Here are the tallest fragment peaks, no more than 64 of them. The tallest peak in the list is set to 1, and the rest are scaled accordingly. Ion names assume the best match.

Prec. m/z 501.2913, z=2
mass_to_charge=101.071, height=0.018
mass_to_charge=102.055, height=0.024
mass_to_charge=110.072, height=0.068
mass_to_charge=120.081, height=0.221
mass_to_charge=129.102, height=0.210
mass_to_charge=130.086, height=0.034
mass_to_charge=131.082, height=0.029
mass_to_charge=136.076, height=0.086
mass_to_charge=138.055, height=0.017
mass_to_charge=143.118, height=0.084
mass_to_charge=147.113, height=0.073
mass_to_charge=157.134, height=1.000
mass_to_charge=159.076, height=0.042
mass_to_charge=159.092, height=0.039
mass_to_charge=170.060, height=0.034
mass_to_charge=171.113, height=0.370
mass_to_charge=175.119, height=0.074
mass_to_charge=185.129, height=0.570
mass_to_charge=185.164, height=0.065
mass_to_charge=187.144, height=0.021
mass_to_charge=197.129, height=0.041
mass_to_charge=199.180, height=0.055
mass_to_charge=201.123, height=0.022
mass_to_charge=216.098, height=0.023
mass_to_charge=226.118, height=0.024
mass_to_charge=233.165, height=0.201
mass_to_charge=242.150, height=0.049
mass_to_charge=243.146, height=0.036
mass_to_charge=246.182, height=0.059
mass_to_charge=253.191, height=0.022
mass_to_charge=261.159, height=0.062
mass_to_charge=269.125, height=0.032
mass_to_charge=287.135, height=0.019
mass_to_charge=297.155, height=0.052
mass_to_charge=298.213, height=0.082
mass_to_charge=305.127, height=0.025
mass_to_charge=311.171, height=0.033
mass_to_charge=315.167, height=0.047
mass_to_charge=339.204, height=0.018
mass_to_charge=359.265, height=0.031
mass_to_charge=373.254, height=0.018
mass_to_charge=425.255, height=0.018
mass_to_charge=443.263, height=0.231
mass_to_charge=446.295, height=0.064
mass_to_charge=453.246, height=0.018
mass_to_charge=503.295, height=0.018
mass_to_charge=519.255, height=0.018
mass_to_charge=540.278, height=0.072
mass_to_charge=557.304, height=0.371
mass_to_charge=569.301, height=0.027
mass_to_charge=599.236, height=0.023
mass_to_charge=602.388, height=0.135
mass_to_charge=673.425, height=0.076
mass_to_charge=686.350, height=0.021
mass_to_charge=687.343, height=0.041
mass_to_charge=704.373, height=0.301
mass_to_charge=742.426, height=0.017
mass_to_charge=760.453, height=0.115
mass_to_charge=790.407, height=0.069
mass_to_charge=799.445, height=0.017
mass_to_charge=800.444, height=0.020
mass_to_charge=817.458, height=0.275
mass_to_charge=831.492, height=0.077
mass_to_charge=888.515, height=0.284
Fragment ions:
a2: 157.134
b2: 185.129
y5: 557.304
y6: 704.373
y7: 817.458
y4: 443.263
imm. F: 120.081
y1-H2O: 129.102
LF-CO internal: 233.165
b3: 298.213
y1: 147.113
y5-NH3: 540.278
LF internal: 261.159
y3-H2O: 297.155
y3: 315.167
y6-NH3: 687.343
NK internal: 243.146
y1-NH3: 130.086
LFNK internal: 503.295
y4-H2O: 425.255
y7-H2O: 799.445
Best match: AILFNKE(-h2o)GK (85%); alternatively anything else (15%)
Theoretical neutral mass: 1000.5706 Da | Error: -2.5 ppm | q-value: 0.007 | From protein: Glycerol kinase (glpK, P18157) | Observed mass: 1000.568 Da | Order not shown by the fragments: A1-I2, E7-G8

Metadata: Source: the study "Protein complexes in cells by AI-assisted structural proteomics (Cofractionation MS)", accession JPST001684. The sample under study is from Bacillus subtilis subsp. subtilis str. 168. Recorded for this sample: strain: 168. The protease here was trypsin. The spectra were recorded on Q Exactive.